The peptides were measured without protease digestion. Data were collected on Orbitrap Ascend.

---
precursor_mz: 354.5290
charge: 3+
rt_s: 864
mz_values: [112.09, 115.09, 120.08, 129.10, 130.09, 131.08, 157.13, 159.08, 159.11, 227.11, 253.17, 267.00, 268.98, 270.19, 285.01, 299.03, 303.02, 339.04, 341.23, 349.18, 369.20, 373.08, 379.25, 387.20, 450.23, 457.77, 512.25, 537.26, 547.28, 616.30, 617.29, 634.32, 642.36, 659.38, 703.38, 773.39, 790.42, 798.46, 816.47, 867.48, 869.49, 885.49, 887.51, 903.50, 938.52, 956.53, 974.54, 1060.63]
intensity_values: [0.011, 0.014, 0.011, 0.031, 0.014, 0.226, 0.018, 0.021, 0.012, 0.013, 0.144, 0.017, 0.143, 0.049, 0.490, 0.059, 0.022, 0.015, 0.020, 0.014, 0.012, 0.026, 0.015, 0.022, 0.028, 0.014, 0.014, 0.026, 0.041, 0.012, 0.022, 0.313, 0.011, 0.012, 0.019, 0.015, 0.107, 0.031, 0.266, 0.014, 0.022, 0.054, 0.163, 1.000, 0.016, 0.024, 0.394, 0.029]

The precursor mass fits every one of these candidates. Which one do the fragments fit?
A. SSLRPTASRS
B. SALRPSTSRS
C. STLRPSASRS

B - SALRPSTSRS.

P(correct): 0.99
Annotated peaks: 112.09 imm(R-NH3), 131.08 a2, 159.08 b2, 270.19 internal LR, 341.23 internal ALR, 349.18 y3, 387.20 y7-NH3 2+, 450.23 y4, 537.26 y5, 616.30 y6-H2O, 617.29 y6-NH3, 634.32 y6, 773.39 y7-NH3, 790.42 y7, 885.49 y8-H2O, 903.50 y8, 938.52 b9-H2O, 956.53 b9, 974.54 y9